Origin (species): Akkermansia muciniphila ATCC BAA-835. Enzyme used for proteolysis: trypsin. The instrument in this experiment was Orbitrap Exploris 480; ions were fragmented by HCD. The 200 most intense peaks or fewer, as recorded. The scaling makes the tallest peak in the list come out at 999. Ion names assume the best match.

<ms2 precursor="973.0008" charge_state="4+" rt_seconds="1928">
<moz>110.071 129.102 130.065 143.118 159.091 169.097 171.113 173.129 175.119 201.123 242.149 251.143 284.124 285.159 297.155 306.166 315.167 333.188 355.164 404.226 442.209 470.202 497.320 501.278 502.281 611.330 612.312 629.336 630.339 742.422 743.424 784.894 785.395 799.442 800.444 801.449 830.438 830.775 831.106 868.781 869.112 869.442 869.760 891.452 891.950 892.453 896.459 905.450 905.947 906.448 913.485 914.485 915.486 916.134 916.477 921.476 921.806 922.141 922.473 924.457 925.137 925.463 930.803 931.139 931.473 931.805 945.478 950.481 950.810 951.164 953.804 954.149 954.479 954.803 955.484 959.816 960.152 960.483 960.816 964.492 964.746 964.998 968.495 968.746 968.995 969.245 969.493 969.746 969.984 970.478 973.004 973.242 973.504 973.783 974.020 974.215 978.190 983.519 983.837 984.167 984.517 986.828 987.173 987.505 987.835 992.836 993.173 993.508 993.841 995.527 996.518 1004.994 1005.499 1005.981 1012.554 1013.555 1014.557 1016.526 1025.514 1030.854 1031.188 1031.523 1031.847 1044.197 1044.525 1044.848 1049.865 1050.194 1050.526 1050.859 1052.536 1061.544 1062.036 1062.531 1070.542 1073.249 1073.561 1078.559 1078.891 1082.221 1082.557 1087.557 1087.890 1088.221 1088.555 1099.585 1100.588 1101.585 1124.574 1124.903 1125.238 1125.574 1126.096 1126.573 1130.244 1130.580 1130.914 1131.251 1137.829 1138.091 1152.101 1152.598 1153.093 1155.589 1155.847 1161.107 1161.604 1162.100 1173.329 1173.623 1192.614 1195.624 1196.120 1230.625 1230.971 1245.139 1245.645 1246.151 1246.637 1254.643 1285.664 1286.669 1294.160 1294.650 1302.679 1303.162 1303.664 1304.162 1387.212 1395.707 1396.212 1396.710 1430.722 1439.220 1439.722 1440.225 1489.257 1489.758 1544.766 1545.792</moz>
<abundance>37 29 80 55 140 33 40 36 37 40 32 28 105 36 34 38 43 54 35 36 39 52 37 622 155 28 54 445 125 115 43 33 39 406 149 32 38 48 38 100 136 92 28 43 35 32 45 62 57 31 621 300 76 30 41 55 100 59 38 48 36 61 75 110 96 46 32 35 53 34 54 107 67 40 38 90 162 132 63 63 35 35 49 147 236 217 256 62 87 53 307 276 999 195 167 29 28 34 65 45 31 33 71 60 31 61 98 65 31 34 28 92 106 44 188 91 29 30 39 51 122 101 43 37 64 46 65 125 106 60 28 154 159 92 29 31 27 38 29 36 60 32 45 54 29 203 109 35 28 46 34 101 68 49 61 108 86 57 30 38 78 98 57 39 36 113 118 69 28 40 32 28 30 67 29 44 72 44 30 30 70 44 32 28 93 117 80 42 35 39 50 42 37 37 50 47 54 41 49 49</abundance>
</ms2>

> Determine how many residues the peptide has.
36 amino acid residues.

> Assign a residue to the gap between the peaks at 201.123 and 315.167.
Gap: 114.044 | Match: asparagine (N) | Residue mass: 114.043

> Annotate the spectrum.
175.119  y_1 +R
333.188  y_3 +GT
404.226  y_4 +A
501.278  y_5 +P
251.143  y_5^2
629.336  y_6 +Q
742.422  y_7 +I
799.442  y_8 +G
913.485  y_9 +N
1012.554  y_10 +V
1285.664  y_12 +WS
784.894  y_15^2 +PAD
1230.625  y_24^2
201.123  b_2 +VT
315.167  b_3 +N
1099.585  b_9
1544.766  b_13
905.450  b_16^2 +AGH
1004.994  b_18^2 +QA
1061.544  b_19^2 +L
1125.574  b_20^2 +K
1161.107  b_21^2 +A
1245.139  b_23^2 +PA
830.438  b_23^3
1302.679  b_24^2 +D
868.781  b_24^3
1395.707  b_25^2 +W
930.803  b_25^3
1439.220  b_26^2 +S
959.816  b_26^3
992.836  b_27^3 +V
1545.792  b_28^2 +N
1030.854  b_28^3
1049.865  b_29^3 +G
1087.557  b_30^3 +I
1130.244  b_31^3 +Q
611.330  y_6-18
612.312  y_6-17
306.166  y_6-18^2
896.459  y_9-17
995.527  y_10-17
297.155  b_3-18
1052.536  b_19-18^2
1152.101  b_21-18^2
1294.160  b_24-17^2
1430.722  b_26-17^2
173.129  a_2
968.495  parent-18^4
968.746  parent-17^4
973.004  parent^4
143.118  GI-28 internal
169.097  AP internal
171.113  GI internal
242.149  IQ internal
284.124  PAD internal
355.164  APAD internal
470.202  PADW internal
110.071  immonium H
159.091  immonium W
502.281  y_5 M+1
630.339  y_6 M+1
743.424  y_7 M+1
785.395  y_15^2 M+1
800.444  y_8 M+1
801.449  y_8 M+2
830.775  b_23^3 M+1
831.106  b_23^3 M+2
869.112  b_24^3 M+1
869.442  b_24^3 M+2
905.947  b_16^2 M+1
906.448  b_16^2 M+2
914.485  y_9 M+1
915.486  y_9 M+2
931.139  b_25^3 M+1
931.473  b_25^3 M+2
931.805  b_25^3 M+3
960.152  b_26^3 M+1
960.483  b_26^3 M+2
960.816  b_26^3 M+3
968.995  parent-17^4 M+1
969.245  parent-17^4 M+2
969.493  parent-17^4 M+3
993.173  b_27^3 M+1
993.508  b_27^3 M+2
993.841  b_27^3 M+3
1005.499  b_18^2 M+1
1013.555  y_10 M+1
1014.557  y_10 M+2
1031.188  b_28^3 M+1
1031.523  b_28^3 M+2
1050.194  b_29^3 M+1
1050.526  b_29^3 M+2
1050.859  b_29^3 M+3
1062.036  b_19^2 M+1
1062.531  b_19^2 M+2
1087.890  b_30^3 M+1
1088.221  b_30^3 M+2
1088.555  b_30^3 M+3
1100.588  b_9 M+1
1101.585  b_9 M+2
1130.580  b_31^3 M+1
1130.914  b_31^3 M+2
1131.251  b_31^3 M+3
1152.598  b_21-18^2 M+1
1153.093  b_21-18^2 M+2
1161.604  b_21^2 M+1
1162.100  b_21^2 M+2
1245.645  b_23^2 M+1
1246.151  b_23^2 M+2
1286.669  y_12 M+1
1396.212  b_25^2 M+1
1396.710  b_25^2 M+2
1439.722  b_26^2 M+1
1440.225  b_26^2 M+2

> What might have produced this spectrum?
VTNWTLLRDQTTDAGHQALKAPADWSVNGIQPAGTR 0.99

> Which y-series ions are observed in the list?
y1, y3, y4, y5, y6, y7, y8, y9, y10, y12, y15 and y24.

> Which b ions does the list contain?
b2, b3, b9, b13, b16, b18, b19, b20, b21, b23, b24, b25, b26, b27, b28, b29, b30 and b31.